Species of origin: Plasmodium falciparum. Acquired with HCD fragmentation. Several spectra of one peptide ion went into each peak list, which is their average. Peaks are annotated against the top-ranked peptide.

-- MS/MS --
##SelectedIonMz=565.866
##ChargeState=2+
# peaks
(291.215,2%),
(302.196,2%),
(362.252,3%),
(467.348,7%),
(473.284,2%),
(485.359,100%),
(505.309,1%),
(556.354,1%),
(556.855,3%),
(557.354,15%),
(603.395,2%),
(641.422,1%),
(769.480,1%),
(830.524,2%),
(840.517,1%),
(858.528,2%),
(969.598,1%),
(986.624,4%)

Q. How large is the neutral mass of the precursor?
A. With 1.00728 as the proton mass, (m/z − 1.00728) × 2 = 1129.717 Da.

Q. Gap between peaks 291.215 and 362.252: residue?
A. Gap: 71.037 | Match: alanine (A) | Residue mass: 71.037

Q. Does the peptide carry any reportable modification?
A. Yes, record an iTRAQ 4-plex tag on the N-terminus and an iTRAQ 4-plex tag on K7.

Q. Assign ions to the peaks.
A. y1 +K[iTRAQ4plex] = 291.22; y2 +A = 362.25; y4 +LQ = 603.40; y6 +NL = 830.52; b4 = 641.42; b5 +Q = 769.48; b6 +A = 840.52; y3-17 = 473.28; precursor-18^2+ = 556.86; precursor-17^2+ = 557.35

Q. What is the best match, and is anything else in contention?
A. [iTRAQ4plex]-RNLLQAK[iTRAQ4plex] - 99%

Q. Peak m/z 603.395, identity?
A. The ion y4 accounts for m/z 603.395: the last 4 residues (LQAK), charge 1+.

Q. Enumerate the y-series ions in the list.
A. y1, y2, y4 and y6.

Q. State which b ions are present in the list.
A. b4, b5 and b6.